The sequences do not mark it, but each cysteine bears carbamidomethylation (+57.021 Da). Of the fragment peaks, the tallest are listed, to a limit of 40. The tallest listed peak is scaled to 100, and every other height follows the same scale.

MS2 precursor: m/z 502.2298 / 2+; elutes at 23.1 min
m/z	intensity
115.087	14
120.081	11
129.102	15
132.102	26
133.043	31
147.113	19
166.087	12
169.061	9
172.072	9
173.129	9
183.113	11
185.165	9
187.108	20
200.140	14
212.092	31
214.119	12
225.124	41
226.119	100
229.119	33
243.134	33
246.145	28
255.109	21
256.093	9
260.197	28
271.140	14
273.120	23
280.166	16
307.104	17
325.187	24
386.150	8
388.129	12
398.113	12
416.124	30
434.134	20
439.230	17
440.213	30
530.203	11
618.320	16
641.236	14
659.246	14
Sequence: EGSCPQVNI (99%)
Modified residues: only the fixed ones
Monoisotopic mass: 1002.4440 Da
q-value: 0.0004
Source protein: WAP four-disulfide core domain protein 2 (WFDC2, Q14508)
Location: 77-85
Organism: Homo sapiens
Cleavage: one end was not made by the enzyme
Fragment matches:
| m/z | ion |
|---|---|
| 132.102 | y1+ |
| 246.145 | y2+ |
| 434.134 | b4+ |
| 659.246 | b6+ |
| 229.119 | y2-NH3+ |
| 169.061 | b2-H2O+ |
| 256.093 | b3-H2O+ |
| 416.124 | b4-H2O+ |
| 641.236 | b6-H2O+ |
| 325.187 | internal PQV |
| 386.150 | internal CPQ |
| 439.230 | internal PQVN |
| 133.043 | immonium C(cam) |

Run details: The sample was prepared from Homo sapiens. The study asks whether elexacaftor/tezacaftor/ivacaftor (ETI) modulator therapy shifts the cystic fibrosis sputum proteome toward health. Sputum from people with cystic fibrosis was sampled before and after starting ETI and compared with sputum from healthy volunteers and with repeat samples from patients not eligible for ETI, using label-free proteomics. Sample details: material: sputum. The protease used was trypsin. Spectra were acquired on Q Exactive HF.